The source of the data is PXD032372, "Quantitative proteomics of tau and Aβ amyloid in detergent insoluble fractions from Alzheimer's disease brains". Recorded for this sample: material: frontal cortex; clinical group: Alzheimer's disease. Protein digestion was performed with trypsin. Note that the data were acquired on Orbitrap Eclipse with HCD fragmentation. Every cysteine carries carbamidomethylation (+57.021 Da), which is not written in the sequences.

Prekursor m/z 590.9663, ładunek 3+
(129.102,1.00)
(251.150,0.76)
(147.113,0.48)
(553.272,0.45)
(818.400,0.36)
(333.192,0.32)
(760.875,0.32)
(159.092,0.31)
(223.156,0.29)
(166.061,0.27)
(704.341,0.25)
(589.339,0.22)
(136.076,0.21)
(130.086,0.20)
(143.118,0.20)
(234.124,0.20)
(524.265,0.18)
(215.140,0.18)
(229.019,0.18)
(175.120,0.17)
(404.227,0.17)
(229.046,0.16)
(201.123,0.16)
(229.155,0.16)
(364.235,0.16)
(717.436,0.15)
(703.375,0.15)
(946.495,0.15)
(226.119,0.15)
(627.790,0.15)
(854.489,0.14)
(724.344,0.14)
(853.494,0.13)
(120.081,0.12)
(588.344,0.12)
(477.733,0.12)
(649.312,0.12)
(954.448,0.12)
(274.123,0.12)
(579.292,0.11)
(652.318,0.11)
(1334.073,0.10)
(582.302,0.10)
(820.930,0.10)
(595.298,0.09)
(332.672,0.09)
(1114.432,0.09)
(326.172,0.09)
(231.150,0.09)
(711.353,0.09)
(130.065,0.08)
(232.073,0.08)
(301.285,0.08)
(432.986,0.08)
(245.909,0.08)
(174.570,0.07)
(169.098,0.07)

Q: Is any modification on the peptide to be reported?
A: Negative.

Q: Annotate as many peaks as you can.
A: {"y1-H2O": 129.10, "y1-NH3": 130.09, "y1": 147.11, "immonium W": 159.09, "a2": 223.16, "int. CA": 232.07, "b2": 251.15, "int. LC": 274.12, "y2": 333.19, "b3": 364.24, "y3": 404.23, "b4": 524.27, "y14+++": 553.27, "y5": 588.34, "b5": 595.30, "b11++": 627.79, "y6": 703.38, "y12++": 704.34, "b13-NH3++": 711.35, "b6": 724.34, "y13++": 760.88, "y7": 818.40, "y8": 946.50}

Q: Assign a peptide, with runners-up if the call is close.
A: LHLCAETKDDALAWK 99%